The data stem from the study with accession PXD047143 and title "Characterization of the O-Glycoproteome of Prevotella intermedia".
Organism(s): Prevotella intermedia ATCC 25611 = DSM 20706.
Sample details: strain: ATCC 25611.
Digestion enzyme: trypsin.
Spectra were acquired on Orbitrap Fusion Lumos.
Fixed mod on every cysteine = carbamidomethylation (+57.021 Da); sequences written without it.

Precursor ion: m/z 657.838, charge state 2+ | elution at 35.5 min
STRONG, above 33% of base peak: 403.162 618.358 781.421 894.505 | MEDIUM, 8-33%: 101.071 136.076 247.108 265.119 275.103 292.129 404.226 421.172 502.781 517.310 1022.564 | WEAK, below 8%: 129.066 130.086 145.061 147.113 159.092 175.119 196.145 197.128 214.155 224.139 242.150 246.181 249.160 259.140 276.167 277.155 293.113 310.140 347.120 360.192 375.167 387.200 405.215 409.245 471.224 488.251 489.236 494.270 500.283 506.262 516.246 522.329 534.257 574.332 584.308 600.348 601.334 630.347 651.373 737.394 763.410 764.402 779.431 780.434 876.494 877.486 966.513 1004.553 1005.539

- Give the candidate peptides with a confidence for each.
  EYQLYTLQTR
Confidence: 99%

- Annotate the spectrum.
  101.07 imm. Q, 136.08 imm. Y, 175.12 y1, 214.16 int QL-CO, 242.15 int QL, 249.16 int LY-CO, 259.14 y2-NH3, 265.12 a2, 275.10 b2-H2O, 276.17 y2, 277.16 int LY, 292.13 int YQ, 293.11 b2, 387.20 y3-NH3, 403.16 b3-H2O, 404.23 y3, 405.22 int YQL, 421.17 b3, 500.28 y4-NH3, 502.78 y8-H2O 2+, 506.26 a4, 516.25 b4-H2O, 517.31 y4, 534.26 b4, 584.31 y9-H2O 2+, 600.35 y5-H2O, 601.33 y5-NH3, 618.36 y5, 763.41 y6-H2O, 764.40 y6-NH3, 781.42 y6, 876.49 y7-H2O, 877.49 y7-NH3, 894.51 y7, 1004.55 y8-H2O, 1005.54 y8-NH3, 1022.56 y8
Likely interfering peptide: SGSDWQEIYVK [z=2] - 145.06 b2, 147.11 y1, 246.18 y2, 347.12 b4, 409.25 y3, 522.33 y4, 651.37 y5, 779.43 y6